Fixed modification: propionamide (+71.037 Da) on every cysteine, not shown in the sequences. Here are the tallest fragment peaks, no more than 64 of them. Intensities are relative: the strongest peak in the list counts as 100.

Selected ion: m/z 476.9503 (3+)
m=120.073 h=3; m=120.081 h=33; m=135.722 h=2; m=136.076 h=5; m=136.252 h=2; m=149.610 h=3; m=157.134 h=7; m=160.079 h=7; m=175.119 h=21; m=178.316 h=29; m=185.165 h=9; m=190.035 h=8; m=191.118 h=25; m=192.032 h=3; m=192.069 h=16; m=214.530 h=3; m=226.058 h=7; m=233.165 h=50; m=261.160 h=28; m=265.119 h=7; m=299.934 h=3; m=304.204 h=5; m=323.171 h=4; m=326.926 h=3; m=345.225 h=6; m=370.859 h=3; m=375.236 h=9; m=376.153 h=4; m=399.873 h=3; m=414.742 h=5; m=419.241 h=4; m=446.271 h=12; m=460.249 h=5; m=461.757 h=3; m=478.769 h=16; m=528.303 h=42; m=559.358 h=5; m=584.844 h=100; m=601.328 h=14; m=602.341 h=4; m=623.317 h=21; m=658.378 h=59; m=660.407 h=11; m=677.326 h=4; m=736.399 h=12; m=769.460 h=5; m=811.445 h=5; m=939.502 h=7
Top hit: LFIVQARPETVR
Est. probability: 0.99
Modified residues: none
Bonds covered: 8 of 11
Order not fixed by the main ion series: A6-R7, P8-E9, T10-V11
Annotated peaks: 120.08 [immonium F], 175.12 [y1], 233.17 [a2], 261.16 [b2], 375.24 [y3], 414.74 [y7++], 478.77 [y8++], 528.30 [y9++], 584.84 [y10++], 601.33 [y5], 658.38 [y11++], 811.45 [y7-NH3], 939.50 [y8-NH3]

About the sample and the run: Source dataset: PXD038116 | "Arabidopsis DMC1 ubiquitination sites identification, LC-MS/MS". Sample conditions: organism: Arabidopsis thaliana; material: recombinant DMC1 protein purified from Escherichia coli; treatment: in vitro ubiquitination assay. Proteolytic enzyme: trypsin. MS instrument: Orbitrap Fusion Lumos.